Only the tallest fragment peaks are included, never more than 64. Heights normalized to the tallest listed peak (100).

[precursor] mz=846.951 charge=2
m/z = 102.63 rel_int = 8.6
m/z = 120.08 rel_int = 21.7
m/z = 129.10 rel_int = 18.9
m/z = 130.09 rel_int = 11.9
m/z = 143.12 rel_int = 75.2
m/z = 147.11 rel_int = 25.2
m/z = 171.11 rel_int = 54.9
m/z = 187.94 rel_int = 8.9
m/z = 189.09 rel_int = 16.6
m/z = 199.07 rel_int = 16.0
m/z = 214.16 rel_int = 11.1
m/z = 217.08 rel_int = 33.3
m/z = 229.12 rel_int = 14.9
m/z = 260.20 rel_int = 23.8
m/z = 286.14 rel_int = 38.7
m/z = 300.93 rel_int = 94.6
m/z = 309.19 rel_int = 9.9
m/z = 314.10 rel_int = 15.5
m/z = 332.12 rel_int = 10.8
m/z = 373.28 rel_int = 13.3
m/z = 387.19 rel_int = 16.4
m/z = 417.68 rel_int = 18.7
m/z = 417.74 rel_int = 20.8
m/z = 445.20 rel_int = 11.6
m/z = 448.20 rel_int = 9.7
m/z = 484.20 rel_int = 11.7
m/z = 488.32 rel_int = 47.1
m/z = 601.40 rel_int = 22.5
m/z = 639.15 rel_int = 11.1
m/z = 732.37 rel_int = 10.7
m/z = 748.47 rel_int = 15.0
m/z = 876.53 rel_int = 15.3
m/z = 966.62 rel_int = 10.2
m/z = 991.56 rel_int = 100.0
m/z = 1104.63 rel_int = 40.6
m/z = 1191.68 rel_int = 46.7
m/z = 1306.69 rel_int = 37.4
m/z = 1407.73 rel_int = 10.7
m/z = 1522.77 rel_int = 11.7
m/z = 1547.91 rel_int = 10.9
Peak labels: y1 147.11 | y2 260.20 | y3 373.28 | y4 488.32 | y5 601.40 | y6 748.47 | y7 876.53 | y8 991.56 | y9 1104.63 | y10 1191.68 | y11 1306.69 | y13 1522.77 | b2 171.11 | b3 286.14 | b4 387.19 | y1-H2O 129.10 | y1-NH3 130.09 | b5-H2O 484.20 | a2 143.12 | internal DT-CO 189.09 | internal DT-H2O 199.07 | internal DT 217.08 | internal LD 229.12 | internal LDTD 445.20 | immonium F 120.08
Best match: GLDTDSIDQFIDLLK 0.99
Modifications: none; Elemental formula: C75H121N17O27; Theoretical neutral mass: 1691.8618 Da; Bonds covered: 13 of 14; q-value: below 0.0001; Neutral mass: 1691.887 Da

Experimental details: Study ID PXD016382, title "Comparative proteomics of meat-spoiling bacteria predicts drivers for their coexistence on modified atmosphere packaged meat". The sample: material: bacterial cells; medium: meat simulation medium; time: exponential growth phase. The protease used was trypsin. MS instrument: Q Exactive HF-X | fragmentation: HCD.